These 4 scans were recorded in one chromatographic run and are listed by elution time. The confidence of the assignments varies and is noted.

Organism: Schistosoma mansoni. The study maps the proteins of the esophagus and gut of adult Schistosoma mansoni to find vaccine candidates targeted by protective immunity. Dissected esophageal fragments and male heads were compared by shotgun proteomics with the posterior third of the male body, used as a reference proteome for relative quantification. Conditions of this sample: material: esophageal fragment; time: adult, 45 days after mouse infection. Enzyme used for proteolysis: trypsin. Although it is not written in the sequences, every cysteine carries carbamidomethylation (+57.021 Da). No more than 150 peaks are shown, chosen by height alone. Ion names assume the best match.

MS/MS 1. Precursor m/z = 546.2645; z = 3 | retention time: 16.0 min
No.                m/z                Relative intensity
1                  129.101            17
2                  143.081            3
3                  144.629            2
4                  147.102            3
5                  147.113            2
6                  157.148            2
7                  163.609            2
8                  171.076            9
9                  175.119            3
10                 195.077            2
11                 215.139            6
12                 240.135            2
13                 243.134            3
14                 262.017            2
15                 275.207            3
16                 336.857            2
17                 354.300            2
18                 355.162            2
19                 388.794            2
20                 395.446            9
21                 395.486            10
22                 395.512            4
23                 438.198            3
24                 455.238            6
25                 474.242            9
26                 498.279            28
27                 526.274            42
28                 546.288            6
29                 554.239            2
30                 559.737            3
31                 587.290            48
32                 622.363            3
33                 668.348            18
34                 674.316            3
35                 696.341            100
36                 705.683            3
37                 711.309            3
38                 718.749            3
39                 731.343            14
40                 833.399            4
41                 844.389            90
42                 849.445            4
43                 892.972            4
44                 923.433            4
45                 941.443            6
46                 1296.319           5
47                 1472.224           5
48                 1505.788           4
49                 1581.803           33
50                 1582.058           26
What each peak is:
| m/z | ion |
|---|---|
| 175.119 | y1 |
| 474.242 | y5 |
| 587.290 | y6 |
| 674.316 | y7 |
| 731.343 | y8 |
| 844.389 | y9 |
| 941.443 | y10 |
| 455.238 | b5 |
| 526.274 | b6 |
| 696.341 | b8 |
| 923.433 | y10-H2O |
| 498.279 | a6 |
| 668.348 | a8 |
| 143.081 | P[+15.9949]G-CO internal |
| 171.076 | P[+15.9949]G internal |
| 355.162 | PP[+15.9949]GS internal |
| 438.198 | P[+15.9949]GPP[+15.9949]G internal |
Best candidate: RGPSGAP[+15.9949]GPP[+15.9949]GSP[+15.9949]GANGR
Confidence: medium

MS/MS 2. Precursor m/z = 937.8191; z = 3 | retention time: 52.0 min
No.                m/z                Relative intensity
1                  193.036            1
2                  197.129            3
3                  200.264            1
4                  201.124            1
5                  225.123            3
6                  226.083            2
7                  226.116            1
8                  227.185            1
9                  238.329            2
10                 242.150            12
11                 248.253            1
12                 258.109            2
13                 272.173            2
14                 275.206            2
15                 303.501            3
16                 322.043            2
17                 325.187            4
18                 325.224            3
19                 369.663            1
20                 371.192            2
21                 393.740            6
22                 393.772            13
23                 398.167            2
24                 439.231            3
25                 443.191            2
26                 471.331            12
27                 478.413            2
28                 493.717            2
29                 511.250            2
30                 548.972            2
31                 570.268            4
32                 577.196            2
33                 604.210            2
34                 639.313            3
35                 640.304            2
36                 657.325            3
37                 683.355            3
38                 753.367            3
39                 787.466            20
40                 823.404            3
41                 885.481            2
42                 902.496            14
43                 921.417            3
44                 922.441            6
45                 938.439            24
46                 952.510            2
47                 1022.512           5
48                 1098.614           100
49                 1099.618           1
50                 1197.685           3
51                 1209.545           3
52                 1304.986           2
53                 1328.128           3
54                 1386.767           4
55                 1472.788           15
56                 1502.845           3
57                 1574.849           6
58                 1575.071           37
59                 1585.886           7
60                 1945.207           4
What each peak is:
| m/z | ion |
|---|---|
| 275.206 | y2 |
| 471.331 | y4 |
| 787.466 | y7 |
| 902.496 | y8 |
| 1098.614 | y10 |
| 1197.685 | y11 |
| 1472.788 | y14 |
| 1585.886 | y15 |
| 242.150 | b2 |
| 371.192 | b3 |
| 657.325 | b6 |
| 885.481 | y8-NH3 |
| 225.123 | b2-NH3 |
| 639.313 | b6-H2O |
| 640.304 | b6-NH3 |
| 1209.545 | b11-NH3 |
| 197.129 | PV internal |
| 201.124 | LS internal |
| 226.116 | QP internal |
| 258.109 | QE internal |
| 325.187 | PVQ internal |
| 325.224 | PVK internal |
| 439.231 | PVQN internal |
| 443.191 | QENA internal |
| 570.268 | PVQNM internal |
| 683.355 | PVQNML internal |
| 1099.618 | y10 isotope |
Best candidate: IQENATPVQNMLSSTVPVN[+0.9840]STQPVKK
Confidence: fairly high

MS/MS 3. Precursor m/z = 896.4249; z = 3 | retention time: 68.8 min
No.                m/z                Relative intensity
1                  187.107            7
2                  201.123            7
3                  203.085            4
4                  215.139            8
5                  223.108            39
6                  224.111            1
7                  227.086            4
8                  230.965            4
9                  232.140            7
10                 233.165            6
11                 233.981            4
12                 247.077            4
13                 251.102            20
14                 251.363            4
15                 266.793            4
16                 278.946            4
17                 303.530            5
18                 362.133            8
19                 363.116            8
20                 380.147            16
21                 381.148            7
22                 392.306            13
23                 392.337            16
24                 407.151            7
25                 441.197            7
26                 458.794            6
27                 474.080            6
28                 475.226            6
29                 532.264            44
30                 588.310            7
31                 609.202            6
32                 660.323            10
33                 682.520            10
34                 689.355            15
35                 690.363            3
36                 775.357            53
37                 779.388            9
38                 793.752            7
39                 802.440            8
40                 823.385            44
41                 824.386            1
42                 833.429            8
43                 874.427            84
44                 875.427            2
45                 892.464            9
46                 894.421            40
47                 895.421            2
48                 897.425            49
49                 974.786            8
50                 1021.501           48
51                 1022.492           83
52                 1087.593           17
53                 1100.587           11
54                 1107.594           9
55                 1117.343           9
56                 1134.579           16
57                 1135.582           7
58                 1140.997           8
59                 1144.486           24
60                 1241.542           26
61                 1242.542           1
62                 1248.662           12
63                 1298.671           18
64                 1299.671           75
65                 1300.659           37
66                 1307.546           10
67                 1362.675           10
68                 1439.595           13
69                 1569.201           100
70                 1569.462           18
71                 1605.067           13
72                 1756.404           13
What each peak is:
| m/z | ion |
|---|---|
| 232.140 | y2 |
| 532.264 | y4 |
| 823.385 | y6 |
| 894.421 | y7 |
| 1022.492 | y8 |
| 1439.595 | y12 |
| 660.323 | b6 |
| 775.357 | b7 |
| 874.427 | b8 |
| 1021.501 | b9 |
| 1134.579 | b10 |
| 1362.675 | b12 |
| 1307.546 | y11-NH3 |
| 201.123 | SL internal |
| 247.077 | DM internal |
| 824.386 | y6 isotope |
| 875.427 | b8 isotope |
| 895.421 | y7 isotope |
| 1135.582 | b10 isotope |
Best candidate: RSLDSTDVFILDMGNQAYQWNGR via the M+1 peak
Confidence: medium
Not ruled out: RSLDSTDVFILDMGN[+0.9840]QAYQWNGR (very low)
The extra dalton could be deamidation or an isotope peak.

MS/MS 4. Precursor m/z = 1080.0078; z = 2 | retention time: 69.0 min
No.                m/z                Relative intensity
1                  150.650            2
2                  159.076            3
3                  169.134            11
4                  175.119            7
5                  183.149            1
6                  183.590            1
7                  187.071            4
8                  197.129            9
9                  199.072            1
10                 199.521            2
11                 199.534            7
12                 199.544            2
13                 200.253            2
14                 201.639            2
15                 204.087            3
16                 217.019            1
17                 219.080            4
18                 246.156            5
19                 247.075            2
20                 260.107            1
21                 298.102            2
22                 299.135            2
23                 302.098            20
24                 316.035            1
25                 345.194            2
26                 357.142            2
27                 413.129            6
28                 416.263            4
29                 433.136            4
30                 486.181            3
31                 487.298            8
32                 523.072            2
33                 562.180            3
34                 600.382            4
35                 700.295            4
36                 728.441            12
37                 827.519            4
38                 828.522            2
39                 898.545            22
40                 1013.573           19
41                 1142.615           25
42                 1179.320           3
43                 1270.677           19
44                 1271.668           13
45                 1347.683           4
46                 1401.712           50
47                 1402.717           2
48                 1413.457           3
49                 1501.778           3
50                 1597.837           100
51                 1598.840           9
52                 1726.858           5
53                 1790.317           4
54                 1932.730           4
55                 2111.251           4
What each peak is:
| m/z | ion |
|---|---|
| 175.119 | y1 |
| 246.156 | y2 |
| 416.263 | y4 |
| 487.298 | y5 |
| 600.382 | y6 |
| 728.441 | y7 |
| 898.545 | y9 |
| 1013.573 | y10 |
| 1142.615 | y11 |
| 1270.677 | y12 |
| 1401.712 | y13 |
| 1597.837 | y15 |
| 187.071 | b2 |
| 302.098 | b3 |
| 433.136 | b4 |
| 562.180 | b5 |
| 159.076 | a2 |
| 169.134 | PV-CO internal |
| 197.129 | PV internal |
| 219.080 | DM-CO internal |
| 247.075 | DM internal |
| 260.107 | MQ internal |
| 700.295 | PVMQED internal |
| 1402.717 | y13 isotope |
| 1598.840 | y15 isotope |
Best candidate: N[+0.9840]ADMEPVMQEDAVQIAAVAR
Confidence: high